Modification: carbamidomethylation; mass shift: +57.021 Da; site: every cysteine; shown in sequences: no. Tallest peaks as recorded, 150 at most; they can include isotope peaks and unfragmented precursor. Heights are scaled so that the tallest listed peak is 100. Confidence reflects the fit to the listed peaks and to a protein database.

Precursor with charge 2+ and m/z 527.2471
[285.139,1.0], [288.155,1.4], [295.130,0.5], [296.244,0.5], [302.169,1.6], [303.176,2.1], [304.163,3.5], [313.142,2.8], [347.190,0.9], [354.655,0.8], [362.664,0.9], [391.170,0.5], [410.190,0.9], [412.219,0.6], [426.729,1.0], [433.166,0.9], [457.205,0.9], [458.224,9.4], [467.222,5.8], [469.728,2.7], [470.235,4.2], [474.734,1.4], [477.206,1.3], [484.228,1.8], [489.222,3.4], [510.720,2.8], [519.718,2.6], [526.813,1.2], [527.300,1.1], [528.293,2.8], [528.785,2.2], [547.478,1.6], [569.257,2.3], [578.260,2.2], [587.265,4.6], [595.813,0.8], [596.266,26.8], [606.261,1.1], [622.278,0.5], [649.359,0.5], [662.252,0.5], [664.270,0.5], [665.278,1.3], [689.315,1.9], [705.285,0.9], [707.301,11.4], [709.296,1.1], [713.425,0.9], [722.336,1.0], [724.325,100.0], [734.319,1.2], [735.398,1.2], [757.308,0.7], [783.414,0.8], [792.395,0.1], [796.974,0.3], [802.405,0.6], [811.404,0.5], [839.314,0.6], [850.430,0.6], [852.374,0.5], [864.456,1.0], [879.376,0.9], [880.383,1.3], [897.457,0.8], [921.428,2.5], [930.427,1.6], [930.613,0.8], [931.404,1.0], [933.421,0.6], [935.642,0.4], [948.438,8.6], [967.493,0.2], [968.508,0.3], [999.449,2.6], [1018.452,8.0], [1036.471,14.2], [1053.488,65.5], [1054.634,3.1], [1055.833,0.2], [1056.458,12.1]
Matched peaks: 302.17 a2, 304.16 y2, 313.14 b2-NH3, 362.66 y5++, 458.22 b3, 467.22 y3, 469.73 y6++, 569.26 b4-H2O, 578.26 y4-H2O, 587.27 b4, 596.27 y4, 707.30 y5-NH3, 724.33 y5, 879.38 b6, 921.43 y6-NH3, 1053.49 precursor
Hits:
1. DK(+86.04)QEYER (0.90)
Molecular formula: C44H68N12O18
Calculated mass: 1052.4775 Da
Explained intensity: 68%
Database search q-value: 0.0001
Observed mass: 1052.480 Da

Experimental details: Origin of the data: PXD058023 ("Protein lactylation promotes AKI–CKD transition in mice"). The biological material was derived from Mus musculus. The study asks whether protein lactylation drives the transition from acute kidney injury to chronic kidney disease in mice. Severe and moderate ischemic AKI models (35 or 25 min bilateral renal ischemia) were compared, and the lactylome of kidney tissue was profiled over time after injury. The sample: material: kidney. Enzymatic digestion was performed using trypsin. Data acquired on timsTOF Pro. Note that fragments of known charge are reported as if singly charged.